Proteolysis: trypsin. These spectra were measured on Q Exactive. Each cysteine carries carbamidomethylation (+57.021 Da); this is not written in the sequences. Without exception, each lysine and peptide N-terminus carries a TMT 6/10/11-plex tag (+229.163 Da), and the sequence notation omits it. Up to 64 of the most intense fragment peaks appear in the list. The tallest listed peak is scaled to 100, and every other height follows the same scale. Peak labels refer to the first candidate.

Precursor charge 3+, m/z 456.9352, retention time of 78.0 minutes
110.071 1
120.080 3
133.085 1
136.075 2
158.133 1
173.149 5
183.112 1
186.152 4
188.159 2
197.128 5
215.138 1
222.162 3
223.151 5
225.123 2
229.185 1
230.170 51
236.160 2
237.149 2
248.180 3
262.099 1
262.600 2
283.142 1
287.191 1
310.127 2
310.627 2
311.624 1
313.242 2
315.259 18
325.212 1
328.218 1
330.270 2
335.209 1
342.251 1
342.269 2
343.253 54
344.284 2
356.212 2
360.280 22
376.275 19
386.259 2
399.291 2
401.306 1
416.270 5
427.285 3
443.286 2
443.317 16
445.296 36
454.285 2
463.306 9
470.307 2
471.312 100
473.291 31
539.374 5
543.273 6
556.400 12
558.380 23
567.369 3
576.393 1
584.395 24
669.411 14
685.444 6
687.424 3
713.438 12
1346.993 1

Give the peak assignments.
  223.15 y2-H3PO4 2+
  230.17 tag ion
  315.26 a1
  343.25 b1
  376.28 y1
  443.32 a2
  445.30 y2-H3PO4
  454.29 b2-NH3
  471.31 b2
  543.27 y2
  556.40 a3
  558.38 y3-H3PO4
  567.37 b3-NH3
  584.40 b3
  685.44 a4
  687.42 y4-H3PO4
  713.44 b4

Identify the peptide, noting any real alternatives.
LQLELS[Phospho]K - 99%

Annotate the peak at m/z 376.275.
The ion observed at m/z 376.275 is y1. It represents the last residue (K), charge 1+.